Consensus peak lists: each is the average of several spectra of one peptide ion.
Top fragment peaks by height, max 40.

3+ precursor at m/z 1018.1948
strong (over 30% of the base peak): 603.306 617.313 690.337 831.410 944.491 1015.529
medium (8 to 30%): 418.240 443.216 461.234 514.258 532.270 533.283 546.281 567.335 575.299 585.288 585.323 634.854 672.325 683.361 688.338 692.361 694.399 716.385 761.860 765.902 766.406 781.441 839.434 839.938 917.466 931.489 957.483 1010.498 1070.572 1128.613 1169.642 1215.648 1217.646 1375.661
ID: EFLAAASPAVLVVDFFC(cam)SIALDVAEELR (very strong)
Modified residues: carbamidomethylation on C17
Molecular formula: C140H218N32O42S
Calculated monoisotopic mass: 3051.5627 Da
Share of listed intensity explained: 67%
Order not shown by the fragments: E1-A4, P8-V10, V13-F16, E25-R28
Fragment ions:
b_4: 461.234
b_5-H2O: 514.258
b_5: 532.270
y_4: 546.281
b_6: 603.306
y_5: 617.313
b_7-H2O: 672.325
y_12²⁺: 688.338
b_7: 690.337
y_6: 716.385
y_7: 831.410
y_8: 944.491
b_10: 957.483
y_9: 1015.529
b_11: 1070.572
y_10: 1128.613
b_12: 1169.642
y_11: 1215.648
y_12: 1375.661

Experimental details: Sample from Zea mays. Which fragmentation method? CID.